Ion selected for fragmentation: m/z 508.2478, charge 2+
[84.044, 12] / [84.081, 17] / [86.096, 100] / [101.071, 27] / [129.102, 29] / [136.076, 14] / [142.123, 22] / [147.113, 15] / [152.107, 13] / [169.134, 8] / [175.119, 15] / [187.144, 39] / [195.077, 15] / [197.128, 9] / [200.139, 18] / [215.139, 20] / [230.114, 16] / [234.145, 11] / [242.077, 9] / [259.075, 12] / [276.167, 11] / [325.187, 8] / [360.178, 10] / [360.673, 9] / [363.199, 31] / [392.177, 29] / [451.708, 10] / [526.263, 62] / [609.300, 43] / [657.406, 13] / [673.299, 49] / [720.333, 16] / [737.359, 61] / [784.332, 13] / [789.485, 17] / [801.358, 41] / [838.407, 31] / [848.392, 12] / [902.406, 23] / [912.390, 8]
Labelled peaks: y1 +R at 175.119 | y2 +T at 276.167 | y3 +S at 363.199 | y4 +Y at 526.263 | y5 +M[+15.9949] at 673.299 | y6 +Q at 801.358 | y7 +T at 902.406 | y7++ at 451.708 | b2 +LT at 215.139 | y5-CH4SO at 609.300 | y6-CH4SO at 737.359 | y6-NH3 at 784.332 | y6-H2O++ at 392.177 | y7-CH4SO at 838.407 | b2-H2O at 197.128 | b3-H2O at 325.187 | a2 at 187.144 | internal TQ at 230.114 | immonium Q-NH3 at 84.044 | immonium L/I at 86.096 | immonium Q at 101.071 | immonium Y at 136.076
Interpretation: LTQM[+15.9949]YSTR
Chance of being right: 99%
Could also be: -
Mods: oxidation on M4 | Formula: C42H70N12O15S | Monoisotopic mass: 1014.4804 Da | Precursor error: +0.6 ppm | Intensity explained: 72%

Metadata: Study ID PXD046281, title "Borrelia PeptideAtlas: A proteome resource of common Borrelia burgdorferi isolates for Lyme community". The origin of the sample is Borreliella burgdorferi. Recorded for this sample: run type: fraction series; strain: B31-5A4; extract: total proteome, high pH reversed-phase fractionation; fraction: fraction 3.